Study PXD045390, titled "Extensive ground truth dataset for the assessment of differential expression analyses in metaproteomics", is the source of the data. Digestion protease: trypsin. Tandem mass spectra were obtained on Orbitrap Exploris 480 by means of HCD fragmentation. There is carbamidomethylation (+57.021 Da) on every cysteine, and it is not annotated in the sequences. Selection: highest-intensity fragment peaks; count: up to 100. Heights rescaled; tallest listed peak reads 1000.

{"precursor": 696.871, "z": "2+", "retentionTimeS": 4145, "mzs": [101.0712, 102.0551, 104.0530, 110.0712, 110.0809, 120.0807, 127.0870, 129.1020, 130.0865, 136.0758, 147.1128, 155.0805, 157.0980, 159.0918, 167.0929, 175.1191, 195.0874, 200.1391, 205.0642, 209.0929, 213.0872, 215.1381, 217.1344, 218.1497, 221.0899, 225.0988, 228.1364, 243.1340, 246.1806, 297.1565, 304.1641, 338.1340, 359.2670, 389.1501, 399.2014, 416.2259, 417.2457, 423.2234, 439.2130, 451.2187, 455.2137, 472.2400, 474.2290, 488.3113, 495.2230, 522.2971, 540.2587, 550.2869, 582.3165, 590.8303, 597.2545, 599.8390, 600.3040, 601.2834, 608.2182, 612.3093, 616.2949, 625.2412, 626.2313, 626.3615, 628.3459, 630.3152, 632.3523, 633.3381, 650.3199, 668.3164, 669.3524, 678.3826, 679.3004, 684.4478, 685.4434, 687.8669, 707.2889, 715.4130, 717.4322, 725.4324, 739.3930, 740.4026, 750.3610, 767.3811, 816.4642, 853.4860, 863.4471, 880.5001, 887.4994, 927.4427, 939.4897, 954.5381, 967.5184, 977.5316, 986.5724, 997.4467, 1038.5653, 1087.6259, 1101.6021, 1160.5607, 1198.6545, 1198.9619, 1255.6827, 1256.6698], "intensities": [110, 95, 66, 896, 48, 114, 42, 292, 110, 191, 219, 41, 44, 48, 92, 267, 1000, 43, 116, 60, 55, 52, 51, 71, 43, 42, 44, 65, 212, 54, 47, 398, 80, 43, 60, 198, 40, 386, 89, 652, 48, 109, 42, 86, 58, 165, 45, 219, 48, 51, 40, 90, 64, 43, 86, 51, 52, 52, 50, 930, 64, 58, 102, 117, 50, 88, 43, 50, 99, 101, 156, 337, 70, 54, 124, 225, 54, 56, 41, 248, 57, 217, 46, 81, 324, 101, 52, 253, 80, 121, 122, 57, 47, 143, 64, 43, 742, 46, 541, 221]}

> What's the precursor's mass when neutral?
That works out to 1391.727 Da: (m/z − 1.00728) × 2.

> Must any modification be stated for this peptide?
The answer is no.

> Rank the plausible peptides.
HGPFTQVPLPGSR - secure, 99%

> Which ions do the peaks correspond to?
immonium Q: 101.07
immonium H: 110.07
immonium F: 120.08
internal GP-28: 127.09
internal GP: 155.08
a_2: 167.09
y_1: 175.12
b_2: 195.09
internal QV-28: 200.14
internal QV: 228.14
y_4-17: 399.20
y_4: 416.23
b_4: 439.21
b_5: 540.26
y_11-18^2: 590.83
y_11^2: 599.84
y_6: 626.36
y_12^2: 628.35
b_6: 668.32
parent-18^2: 687.87
y_7: 725.43
a_7: 739.39
b_7-17: 750.36
b_7: 767.38
y_8: 853.49
y_9: 954.54
b_9: 977.53
y_10: 1101.60
y_11: 1198.65
y_12: 1255.68

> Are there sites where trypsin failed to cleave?
No missed sites.

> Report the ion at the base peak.
At m/z 195.0874: b_2, corresponding to the first 2 residues (HG), charge 1+.